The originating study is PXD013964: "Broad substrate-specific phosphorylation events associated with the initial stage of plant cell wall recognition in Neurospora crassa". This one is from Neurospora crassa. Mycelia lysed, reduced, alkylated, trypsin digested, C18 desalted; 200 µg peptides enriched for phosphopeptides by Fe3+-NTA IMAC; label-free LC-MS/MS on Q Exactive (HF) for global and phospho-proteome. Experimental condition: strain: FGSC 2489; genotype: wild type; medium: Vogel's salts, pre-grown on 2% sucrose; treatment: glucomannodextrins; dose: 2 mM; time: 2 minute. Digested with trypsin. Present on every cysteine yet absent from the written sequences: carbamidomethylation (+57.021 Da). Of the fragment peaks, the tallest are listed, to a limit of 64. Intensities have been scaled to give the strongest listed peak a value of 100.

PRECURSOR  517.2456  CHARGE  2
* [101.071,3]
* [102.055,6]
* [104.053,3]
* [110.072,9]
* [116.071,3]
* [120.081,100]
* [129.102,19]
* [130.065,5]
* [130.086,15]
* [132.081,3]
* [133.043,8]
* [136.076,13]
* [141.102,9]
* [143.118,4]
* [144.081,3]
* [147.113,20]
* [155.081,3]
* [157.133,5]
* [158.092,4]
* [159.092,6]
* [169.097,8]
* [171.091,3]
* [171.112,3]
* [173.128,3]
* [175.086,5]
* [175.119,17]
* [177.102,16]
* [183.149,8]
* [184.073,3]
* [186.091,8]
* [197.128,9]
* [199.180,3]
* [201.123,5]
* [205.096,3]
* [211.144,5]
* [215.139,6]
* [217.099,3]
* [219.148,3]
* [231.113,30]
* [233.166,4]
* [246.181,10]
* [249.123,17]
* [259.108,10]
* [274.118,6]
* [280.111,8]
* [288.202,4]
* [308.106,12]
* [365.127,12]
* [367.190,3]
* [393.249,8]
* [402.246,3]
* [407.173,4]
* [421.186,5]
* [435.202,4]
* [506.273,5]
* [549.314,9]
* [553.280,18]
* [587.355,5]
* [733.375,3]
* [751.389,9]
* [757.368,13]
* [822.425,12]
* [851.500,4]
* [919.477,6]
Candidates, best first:
1. EFGFCFVK (confident)
Modified residues: only the fixed ones
Chemical formula: C50H68N10O12S
Theoretical neutral mass: 1032.4739 Da
Error: +2.7 ppm
Matched intensity: 45%
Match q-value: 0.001
Source protein: Trimethyllysine dioxygenase (cbs-1, Q96UB1)
Species: Neurospora crassa
Order taken from the database: E1-F2, G3-F4
Annotated peaks: 120.081: immonium F; 147.113: y1; 129.102: y1-H2O; 553.280: y4; 249.123: a2; 130.086: y1-NH3; 757.368: y6; 365.127: internal GFC; 259.108: b2-H2O; 246.181: y2; 393.249: y3; 133.043: immonium C(cam); 102.055: a1; 407.173: internal CFV